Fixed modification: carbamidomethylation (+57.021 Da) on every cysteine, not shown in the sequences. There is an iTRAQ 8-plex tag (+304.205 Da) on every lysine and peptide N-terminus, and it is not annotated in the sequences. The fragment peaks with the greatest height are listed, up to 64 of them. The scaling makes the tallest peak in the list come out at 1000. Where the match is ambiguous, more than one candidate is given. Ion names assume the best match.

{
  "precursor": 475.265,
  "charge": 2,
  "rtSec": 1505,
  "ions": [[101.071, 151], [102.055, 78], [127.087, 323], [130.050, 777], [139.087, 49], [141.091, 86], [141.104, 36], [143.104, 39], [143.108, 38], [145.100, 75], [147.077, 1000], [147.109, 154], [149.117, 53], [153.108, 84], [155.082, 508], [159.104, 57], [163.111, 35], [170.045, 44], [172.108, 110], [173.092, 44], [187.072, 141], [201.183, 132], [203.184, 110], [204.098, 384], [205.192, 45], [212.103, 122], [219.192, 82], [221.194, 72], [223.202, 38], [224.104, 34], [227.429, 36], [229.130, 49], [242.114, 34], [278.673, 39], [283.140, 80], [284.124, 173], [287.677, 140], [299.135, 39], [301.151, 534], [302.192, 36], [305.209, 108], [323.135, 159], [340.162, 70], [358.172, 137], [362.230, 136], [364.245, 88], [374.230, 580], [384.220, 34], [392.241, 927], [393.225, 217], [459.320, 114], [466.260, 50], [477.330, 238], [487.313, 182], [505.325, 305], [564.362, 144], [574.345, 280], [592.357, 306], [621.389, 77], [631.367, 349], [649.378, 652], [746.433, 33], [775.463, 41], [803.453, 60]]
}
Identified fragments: imm. Q 101.071, GP-CO internal 127.087, y1-NH3 130.050, y1 147.077, GP internal 155.082, y2-NH3 187.072, y2 204.098, GPG internal 212.103, SGP-H2O internal 224.104, SGP internal 242.114, y3-H2O 283.140, y3-NH3 284.124, SGPG internal 299.135, y3 301.151, intact tag 305.209, y4-H2O 340.162, y4 358.172, a1 364.245, b1 392.241, precursor-H2O 2+ 466.260, a2 477.330, b2-H2O 487.313, b2 505.325, a3 564.362, b3-H2O 574.345, b3 592.357, a4 621.389, b4-H2O 631.367, b4 649.378, b5 746.433, a6 775.463, b6 803.453
Top candidate: SLSGPGQ
Posterior probability: 99%
Modifications: only the fixed ones | Chemical formula: C33[13C]7H68N11[15N]O14 | Share of listed intensity explained: 74% | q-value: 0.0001 | Residues whose order the peaks leave open: none

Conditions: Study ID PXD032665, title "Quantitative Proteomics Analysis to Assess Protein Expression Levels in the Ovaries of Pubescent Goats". Organism of origin: Capra hircus. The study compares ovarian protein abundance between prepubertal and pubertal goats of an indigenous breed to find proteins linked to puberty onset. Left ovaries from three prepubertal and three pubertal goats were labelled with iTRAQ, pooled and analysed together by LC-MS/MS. Conditions of this sample: strain: Anhui white goat; material: ovary; itraq mix: prepubertal and pubertal ovaries. Digestion enzyme: trypsin. The data come from Q Exactive HF.